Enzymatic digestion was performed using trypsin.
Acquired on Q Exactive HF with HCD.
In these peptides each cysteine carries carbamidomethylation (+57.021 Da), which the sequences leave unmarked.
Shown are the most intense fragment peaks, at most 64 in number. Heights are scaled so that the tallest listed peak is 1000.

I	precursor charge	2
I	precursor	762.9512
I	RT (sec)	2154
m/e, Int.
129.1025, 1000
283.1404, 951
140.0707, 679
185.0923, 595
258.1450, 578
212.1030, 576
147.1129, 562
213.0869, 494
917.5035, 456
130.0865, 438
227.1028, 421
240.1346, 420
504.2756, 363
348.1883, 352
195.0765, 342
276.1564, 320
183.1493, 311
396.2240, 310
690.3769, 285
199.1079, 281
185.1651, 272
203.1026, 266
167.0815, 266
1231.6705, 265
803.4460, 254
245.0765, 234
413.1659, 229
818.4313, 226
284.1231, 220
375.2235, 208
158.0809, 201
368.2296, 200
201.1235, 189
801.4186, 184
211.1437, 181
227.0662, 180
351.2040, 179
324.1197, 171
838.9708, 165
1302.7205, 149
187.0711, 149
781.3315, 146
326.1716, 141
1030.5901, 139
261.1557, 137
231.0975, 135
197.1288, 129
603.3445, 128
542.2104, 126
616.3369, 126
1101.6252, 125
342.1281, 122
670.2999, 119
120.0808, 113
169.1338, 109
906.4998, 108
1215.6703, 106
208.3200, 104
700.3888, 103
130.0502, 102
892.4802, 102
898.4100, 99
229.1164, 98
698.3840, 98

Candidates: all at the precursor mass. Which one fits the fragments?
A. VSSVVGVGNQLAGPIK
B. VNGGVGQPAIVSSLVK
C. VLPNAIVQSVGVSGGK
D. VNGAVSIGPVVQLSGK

C

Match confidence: confident
Labelled peaks: 129.1025: y1-H2O, 130.0865: y1-NH3, 147.1129: y1, 185.1651: a2, 261.1557: y3, 283.1404: int(PNA), 348.1883: y4, 396.2240: int(LPNA), 504.2756: y6, 603.3445: y7, 690.3769: y8, 801.4186: y9-NH3, 818.4313: y9, 917.5035: y10, 1030.5901: y11, 1101.6252: y12, 1215.6703: y13